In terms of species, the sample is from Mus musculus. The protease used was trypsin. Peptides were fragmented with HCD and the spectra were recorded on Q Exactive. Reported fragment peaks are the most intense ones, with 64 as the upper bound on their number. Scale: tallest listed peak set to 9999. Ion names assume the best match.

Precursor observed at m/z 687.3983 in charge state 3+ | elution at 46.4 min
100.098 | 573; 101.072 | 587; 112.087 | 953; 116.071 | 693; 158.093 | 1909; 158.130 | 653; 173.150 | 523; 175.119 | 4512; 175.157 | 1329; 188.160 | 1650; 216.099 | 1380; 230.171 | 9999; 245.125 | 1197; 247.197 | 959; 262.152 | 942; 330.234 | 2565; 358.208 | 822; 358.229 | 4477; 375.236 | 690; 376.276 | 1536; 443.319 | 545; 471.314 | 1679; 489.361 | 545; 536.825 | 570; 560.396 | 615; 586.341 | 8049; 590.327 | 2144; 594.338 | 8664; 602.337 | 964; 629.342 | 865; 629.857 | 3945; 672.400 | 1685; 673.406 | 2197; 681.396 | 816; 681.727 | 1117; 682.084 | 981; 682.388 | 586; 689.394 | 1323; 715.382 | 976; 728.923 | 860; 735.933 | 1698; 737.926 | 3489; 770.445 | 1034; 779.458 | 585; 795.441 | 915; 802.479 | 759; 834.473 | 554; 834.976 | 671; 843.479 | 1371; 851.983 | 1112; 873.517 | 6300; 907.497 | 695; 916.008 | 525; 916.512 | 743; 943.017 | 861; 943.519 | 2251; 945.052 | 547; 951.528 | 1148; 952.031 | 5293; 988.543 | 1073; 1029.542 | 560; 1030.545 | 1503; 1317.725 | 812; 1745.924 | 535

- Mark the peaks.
  101.072 -> immonium Q, 112.087 -> immonium R-NH3, 158.093 -> y1-NH3, 175.119 -> y1, 216.099 -> int(SQ), 230.171 -> cleaved tag, 245.125 -> y2-NH3, 262.152 -> y2, 330.234 -> a1, 358.208 -> y3-NH3, 358.229 -> b1, 375.236 -> y3, 443.319 -> a2, 471.314 -> b2, 536.825 -> b5++, 586.341 -> b3, 590.327 -> y5, 594.338 -> b6++, 602.337 -> int(DEK[TMT6plex]), 629.857 -> b7++, 673.406 -> y10++, 681.396 -> precursor-H2O+++, 681.727 -> precursor-NH3+++, 689.394 -> y6, 715.382 -> b4, 728.923 -> y11-H2O++, 735.933 -> b9++, 737.926 -> y11++, 770.445 -> b10-H2O++, 795.441 -> y12++, 802.479 -> y7, 834.473 -> b11-H2O++, 834.976 -> b11-H2O++ isotope, 843.479 -> b11++, 851.983 -> y13++, 873.517 -> y8, 988.543 -> y9

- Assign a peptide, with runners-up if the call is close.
  1. [TMT6plex]-QLDEK[TMT6plex]DALVSQLSR (confidence 99%)

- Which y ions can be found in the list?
  y1, y2, y3, y5, y6, y7, y8, y9, y10, y11, y12 and y13.

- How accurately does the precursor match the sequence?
  The calculated value is m/z 687.3966, and the resulting error is +2.5 ppm.

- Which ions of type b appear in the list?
  b1, b2, b3, b4, b5, b6, b7, b9 and b11.